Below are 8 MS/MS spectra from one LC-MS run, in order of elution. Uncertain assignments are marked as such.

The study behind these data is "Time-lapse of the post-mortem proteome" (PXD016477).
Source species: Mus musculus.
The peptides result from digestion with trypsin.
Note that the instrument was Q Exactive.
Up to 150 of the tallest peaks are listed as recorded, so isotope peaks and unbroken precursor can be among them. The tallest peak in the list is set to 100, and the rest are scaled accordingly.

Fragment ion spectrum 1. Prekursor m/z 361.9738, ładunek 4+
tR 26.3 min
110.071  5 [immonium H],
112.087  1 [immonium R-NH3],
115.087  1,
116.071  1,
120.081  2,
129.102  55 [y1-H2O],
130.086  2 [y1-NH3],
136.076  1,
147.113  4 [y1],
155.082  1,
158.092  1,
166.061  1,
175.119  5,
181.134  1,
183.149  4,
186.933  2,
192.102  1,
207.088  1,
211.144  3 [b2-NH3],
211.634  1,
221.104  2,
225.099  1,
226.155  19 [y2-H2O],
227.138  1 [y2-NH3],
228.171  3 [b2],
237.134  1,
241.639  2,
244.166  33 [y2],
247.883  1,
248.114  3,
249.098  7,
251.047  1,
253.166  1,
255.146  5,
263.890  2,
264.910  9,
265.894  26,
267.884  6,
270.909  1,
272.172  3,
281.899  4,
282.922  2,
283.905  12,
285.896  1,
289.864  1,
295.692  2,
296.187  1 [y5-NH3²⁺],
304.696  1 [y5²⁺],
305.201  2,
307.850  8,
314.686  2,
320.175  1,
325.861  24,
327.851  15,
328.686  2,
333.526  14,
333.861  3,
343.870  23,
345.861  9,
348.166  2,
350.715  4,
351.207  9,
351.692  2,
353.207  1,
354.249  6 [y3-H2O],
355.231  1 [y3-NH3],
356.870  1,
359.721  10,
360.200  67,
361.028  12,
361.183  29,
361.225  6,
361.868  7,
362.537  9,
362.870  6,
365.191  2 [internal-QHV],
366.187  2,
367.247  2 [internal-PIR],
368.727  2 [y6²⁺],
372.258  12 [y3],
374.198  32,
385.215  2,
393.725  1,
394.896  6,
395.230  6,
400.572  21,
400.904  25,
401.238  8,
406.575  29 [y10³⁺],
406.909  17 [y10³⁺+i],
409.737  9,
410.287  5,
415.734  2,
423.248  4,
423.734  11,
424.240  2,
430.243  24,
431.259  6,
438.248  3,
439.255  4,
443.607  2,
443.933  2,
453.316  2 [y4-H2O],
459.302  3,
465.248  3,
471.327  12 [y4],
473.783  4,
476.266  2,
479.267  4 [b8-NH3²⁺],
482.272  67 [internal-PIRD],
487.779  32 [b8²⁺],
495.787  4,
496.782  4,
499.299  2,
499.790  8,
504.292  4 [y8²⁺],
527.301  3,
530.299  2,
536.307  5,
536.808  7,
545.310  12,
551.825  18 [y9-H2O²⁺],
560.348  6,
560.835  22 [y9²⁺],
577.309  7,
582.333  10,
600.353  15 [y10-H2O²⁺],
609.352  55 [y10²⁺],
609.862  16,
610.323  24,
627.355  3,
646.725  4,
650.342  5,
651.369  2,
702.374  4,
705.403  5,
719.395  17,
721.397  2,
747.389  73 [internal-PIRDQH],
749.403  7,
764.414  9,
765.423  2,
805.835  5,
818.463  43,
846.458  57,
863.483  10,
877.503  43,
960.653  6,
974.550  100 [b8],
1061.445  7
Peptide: VKPIRDQHVKPK
Posterior probability: 99%
Other candidates: none close
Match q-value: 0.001 | Protein's organism: Mus musculus

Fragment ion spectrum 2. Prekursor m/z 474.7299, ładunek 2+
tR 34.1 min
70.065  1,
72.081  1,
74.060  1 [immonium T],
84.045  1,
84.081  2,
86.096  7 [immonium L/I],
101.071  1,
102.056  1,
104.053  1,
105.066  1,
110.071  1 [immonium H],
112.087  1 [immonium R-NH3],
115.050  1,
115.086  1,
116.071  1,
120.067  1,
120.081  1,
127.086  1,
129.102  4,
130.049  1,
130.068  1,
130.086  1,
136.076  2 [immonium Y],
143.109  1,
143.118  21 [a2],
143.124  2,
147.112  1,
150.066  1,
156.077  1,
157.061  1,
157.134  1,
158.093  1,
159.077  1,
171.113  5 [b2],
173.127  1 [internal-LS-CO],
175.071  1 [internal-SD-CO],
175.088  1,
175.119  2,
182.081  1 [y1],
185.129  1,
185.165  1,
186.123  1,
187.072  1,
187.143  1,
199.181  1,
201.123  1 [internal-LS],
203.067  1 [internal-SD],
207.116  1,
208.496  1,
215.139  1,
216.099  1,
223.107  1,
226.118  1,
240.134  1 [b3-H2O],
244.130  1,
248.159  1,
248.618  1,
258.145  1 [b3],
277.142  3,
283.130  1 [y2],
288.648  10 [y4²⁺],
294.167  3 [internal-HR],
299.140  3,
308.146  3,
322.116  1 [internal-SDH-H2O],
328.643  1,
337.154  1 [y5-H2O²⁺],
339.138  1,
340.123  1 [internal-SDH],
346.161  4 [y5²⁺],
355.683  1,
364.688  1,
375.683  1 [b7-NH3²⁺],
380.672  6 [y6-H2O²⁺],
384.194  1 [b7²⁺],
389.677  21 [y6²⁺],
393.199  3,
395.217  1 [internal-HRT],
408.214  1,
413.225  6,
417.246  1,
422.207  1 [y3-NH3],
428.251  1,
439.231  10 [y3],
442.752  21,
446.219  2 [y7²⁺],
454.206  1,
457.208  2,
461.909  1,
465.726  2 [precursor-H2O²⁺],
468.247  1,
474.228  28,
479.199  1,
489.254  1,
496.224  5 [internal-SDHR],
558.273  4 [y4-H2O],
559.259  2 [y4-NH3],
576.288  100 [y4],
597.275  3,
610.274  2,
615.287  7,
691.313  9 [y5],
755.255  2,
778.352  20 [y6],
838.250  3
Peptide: GLSDHRTY
Posterior probability: 99%
Other candidates: none close
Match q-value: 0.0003 | Protein's organism: Mus musculus

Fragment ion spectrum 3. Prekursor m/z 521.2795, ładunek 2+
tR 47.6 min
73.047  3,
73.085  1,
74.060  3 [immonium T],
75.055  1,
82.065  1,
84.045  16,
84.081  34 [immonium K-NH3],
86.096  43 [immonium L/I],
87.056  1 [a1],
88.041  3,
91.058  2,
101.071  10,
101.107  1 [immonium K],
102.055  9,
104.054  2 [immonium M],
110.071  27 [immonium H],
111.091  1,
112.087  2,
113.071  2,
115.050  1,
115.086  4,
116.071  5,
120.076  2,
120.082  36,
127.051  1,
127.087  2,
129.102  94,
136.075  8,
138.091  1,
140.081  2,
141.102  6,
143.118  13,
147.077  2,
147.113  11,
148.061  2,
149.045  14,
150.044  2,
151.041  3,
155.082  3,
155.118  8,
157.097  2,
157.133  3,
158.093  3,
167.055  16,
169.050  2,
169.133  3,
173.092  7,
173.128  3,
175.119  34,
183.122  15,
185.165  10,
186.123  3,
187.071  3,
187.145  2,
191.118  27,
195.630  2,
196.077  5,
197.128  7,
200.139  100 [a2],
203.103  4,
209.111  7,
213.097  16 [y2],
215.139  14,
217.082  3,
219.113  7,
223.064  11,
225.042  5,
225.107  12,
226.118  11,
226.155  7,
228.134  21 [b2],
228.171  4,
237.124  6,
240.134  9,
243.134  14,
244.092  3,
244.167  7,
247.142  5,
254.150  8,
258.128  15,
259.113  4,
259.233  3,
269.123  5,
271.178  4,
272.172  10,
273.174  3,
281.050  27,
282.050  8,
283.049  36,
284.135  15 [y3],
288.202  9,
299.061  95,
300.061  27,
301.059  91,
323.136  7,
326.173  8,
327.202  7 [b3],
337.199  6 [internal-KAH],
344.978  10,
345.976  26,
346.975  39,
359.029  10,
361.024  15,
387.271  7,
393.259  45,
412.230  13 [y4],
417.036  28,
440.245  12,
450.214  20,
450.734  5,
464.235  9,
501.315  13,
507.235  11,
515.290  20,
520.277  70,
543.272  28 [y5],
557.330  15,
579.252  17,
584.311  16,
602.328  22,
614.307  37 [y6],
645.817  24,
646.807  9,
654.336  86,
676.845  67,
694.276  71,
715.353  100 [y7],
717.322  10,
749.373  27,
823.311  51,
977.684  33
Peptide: NIVTAMKAHG
Posterior probability: 90%
Other candidates: none close
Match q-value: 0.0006 | Protein's organism: Mus musculus

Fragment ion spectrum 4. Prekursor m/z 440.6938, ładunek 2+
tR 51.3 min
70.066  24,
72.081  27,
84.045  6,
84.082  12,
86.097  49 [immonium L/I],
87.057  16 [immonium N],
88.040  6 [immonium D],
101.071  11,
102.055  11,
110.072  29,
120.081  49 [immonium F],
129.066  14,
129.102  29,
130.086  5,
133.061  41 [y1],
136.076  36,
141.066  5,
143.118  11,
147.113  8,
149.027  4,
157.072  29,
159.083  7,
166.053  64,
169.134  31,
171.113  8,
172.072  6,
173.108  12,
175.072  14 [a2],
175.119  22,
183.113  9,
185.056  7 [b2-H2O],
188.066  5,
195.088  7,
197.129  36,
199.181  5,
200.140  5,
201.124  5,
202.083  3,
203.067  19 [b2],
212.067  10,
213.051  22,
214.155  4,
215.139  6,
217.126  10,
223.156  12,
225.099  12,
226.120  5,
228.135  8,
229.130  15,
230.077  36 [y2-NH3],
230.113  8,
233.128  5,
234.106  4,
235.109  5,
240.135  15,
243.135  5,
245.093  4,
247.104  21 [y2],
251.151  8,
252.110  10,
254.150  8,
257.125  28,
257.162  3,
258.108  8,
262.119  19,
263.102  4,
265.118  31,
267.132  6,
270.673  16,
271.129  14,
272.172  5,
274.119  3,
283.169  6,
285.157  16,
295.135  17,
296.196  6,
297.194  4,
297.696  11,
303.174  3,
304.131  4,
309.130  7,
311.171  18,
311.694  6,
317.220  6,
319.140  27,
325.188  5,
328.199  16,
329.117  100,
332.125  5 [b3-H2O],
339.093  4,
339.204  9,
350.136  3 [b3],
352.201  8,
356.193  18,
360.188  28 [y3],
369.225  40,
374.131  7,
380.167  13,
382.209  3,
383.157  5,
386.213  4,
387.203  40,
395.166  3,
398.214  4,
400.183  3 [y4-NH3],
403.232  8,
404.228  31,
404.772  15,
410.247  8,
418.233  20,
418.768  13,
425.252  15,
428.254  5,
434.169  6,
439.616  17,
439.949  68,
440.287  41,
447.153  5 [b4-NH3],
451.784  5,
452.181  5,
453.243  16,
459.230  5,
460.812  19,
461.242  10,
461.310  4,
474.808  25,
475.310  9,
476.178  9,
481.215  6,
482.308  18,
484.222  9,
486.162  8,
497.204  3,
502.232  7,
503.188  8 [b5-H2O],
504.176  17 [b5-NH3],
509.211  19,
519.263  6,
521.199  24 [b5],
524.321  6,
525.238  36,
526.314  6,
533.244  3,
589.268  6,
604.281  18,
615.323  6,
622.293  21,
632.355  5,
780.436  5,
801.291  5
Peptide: SDFNGLNN
Posterior probability: 25%
Other candidates: none close

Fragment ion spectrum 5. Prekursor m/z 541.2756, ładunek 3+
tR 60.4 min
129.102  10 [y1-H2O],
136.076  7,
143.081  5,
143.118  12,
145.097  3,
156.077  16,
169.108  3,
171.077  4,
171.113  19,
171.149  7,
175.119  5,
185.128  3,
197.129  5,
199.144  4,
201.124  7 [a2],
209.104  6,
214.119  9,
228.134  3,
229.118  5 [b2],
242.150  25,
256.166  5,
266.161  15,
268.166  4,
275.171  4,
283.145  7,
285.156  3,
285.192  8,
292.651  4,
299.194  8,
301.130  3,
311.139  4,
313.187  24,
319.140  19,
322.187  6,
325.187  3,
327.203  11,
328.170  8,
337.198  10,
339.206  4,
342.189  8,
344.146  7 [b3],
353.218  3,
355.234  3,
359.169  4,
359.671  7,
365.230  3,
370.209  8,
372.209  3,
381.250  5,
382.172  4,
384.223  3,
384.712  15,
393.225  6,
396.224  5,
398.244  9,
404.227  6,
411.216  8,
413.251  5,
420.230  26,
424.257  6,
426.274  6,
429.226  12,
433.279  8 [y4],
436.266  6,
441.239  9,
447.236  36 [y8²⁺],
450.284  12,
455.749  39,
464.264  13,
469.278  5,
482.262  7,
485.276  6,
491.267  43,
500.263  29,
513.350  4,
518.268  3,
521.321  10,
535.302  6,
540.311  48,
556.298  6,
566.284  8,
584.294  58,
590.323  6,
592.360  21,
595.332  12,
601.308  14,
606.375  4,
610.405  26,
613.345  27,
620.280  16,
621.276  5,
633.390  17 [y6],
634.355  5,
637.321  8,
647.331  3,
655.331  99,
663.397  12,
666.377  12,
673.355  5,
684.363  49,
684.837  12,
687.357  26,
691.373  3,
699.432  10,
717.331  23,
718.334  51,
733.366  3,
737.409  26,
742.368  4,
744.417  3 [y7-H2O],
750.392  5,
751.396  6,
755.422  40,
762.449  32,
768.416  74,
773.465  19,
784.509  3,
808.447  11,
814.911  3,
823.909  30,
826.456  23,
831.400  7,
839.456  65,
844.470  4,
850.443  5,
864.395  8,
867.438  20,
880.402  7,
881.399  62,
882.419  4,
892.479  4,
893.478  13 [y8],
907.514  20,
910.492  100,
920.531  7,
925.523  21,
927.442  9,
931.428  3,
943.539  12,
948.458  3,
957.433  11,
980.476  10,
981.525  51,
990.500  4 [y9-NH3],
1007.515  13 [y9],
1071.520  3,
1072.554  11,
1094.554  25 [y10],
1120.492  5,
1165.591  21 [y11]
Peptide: IDDLASNMETVSKAK
Posterior probability: 90%
Other candidates: none close
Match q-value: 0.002 | Protein's organism: Mus musculus

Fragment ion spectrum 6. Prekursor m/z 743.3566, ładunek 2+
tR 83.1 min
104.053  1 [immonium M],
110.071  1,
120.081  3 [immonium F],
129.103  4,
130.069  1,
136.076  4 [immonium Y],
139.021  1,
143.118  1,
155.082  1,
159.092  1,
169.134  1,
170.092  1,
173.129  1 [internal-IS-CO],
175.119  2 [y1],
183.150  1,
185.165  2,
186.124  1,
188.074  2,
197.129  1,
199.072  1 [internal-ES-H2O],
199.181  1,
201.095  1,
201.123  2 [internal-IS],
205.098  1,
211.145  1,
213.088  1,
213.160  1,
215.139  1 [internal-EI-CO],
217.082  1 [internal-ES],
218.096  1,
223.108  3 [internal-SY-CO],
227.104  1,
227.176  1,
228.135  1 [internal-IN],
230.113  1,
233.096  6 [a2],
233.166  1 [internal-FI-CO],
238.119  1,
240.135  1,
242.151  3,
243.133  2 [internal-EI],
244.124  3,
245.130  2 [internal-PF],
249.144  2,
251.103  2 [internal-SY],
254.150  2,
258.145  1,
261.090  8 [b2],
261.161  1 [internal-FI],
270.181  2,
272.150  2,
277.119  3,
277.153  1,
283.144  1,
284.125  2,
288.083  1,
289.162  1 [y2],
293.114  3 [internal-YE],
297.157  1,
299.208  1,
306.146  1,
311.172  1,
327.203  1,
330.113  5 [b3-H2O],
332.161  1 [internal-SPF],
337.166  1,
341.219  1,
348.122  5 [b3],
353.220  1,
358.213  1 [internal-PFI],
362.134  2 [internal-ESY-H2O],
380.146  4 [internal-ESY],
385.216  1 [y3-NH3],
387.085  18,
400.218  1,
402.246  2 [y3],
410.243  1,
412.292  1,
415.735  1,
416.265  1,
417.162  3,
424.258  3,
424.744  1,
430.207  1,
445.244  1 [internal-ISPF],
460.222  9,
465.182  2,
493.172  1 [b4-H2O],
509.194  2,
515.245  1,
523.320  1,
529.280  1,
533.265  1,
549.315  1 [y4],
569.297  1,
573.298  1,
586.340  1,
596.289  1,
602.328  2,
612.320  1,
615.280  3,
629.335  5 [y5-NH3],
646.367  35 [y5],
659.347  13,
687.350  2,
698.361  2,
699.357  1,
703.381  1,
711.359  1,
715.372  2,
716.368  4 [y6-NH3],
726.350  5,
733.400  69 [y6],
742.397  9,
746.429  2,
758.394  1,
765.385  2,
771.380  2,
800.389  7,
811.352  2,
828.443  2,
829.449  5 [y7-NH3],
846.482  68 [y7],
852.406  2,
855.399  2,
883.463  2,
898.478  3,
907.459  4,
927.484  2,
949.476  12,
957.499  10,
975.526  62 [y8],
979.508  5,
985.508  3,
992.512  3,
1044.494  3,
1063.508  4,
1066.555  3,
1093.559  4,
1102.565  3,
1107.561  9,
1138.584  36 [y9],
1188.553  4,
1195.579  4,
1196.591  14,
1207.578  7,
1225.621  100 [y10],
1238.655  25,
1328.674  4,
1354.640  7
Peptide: MESYEISPFINR
Posterior probability: 99%
Other candidates: none close
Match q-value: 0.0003 | Protein's organism: Mus musculus

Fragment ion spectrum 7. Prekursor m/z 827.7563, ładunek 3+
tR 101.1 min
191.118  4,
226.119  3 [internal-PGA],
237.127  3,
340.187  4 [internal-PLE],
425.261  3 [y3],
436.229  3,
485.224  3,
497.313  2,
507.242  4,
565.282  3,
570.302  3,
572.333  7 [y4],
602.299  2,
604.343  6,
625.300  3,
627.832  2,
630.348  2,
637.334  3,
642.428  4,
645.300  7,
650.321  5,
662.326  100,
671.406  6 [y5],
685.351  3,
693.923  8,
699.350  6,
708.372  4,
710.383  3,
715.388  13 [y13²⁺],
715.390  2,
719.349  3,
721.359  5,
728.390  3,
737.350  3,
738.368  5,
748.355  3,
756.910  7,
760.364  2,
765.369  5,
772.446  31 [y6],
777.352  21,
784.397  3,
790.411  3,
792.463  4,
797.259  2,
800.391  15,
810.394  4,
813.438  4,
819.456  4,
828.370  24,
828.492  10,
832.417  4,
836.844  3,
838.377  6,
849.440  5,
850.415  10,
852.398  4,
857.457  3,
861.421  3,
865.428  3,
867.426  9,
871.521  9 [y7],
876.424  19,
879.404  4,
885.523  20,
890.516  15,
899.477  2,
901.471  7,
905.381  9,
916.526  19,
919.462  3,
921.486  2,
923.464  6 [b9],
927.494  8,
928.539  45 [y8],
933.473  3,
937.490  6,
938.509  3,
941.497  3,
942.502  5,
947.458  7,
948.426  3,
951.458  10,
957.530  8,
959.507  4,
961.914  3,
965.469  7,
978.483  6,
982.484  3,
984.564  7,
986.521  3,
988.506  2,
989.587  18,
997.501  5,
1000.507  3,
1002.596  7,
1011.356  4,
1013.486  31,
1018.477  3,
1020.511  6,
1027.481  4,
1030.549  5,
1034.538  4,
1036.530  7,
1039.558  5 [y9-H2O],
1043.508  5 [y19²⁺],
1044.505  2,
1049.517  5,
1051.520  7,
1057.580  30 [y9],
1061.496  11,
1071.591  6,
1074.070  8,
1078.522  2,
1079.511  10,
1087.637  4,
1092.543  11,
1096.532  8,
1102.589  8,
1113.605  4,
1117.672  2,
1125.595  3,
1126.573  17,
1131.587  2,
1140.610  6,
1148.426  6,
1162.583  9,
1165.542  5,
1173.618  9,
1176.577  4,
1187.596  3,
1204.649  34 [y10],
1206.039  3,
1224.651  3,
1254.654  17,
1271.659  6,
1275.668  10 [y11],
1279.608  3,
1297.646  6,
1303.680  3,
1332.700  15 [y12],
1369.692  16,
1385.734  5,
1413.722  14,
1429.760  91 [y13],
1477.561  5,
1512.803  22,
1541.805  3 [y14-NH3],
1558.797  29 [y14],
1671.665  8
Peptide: ANPLENNGIEPGAFEGVTVFHIR
Posterior probability: 99%
Other candidates: none close
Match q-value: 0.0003 | Protein's organism: Mus musculus

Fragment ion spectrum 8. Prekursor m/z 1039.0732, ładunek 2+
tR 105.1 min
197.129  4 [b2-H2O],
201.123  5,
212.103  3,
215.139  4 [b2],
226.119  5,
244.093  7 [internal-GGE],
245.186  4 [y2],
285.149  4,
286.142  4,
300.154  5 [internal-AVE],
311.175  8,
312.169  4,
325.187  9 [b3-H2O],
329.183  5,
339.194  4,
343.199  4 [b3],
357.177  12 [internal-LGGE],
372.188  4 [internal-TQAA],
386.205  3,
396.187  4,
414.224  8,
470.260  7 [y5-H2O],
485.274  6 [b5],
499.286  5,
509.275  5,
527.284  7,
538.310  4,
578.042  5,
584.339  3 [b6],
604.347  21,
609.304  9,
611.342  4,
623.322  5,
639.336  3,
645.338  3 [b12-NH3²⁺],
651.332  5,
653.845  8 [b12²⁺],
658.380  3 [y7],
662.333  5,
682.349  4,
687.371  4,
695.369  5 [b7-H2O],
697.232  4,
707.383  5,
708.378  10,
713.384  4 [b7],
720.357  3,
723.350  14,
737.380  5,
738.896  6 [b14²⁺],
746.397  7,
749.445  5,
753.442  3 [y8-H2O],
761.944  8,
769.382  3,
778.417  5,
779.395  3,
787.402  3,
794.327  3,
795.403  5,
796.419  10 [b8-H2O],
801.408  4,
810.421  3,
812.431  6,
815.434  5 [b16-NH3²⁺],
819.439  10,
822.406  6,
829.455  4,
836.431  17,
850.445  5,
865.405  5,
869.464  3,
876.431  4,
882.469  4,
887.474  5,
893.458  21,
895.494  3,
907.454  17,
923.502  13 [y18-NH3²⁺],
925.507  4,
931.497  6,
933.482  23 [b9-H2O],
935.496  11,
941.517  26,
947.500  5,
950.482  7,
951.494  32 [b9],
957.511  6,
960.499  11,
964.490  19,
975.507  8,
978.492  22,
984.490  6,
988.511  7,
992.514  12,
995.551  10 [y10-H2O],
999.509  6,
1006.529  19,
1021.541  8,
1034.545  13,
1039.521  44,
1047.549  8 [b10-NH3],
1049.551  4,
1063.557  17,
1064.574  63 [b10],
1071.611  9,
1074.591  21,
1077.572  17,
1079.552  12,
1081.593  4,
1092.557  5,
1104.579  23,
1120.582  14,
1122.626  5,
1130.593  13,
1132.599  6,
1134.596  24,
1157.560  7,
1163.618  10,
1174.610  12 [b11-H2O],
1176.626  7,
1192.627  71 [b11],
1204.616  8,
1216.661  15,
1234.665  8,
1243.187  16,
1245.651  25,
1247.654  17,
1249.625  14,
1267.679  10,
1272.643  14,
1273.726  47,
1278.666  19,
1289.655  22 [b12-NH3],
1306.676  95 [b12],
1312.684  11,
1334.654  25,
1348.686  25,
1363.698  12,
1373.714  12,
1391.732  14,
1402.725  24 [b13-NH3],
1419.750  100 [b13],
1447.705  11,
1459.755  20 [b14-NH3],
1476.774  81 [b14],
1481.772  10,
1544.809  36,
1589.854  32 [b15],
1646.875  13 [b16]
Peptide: LTQAAVETHLQNLGLGGELL
Posterior probability: 80%
Other candidates: none close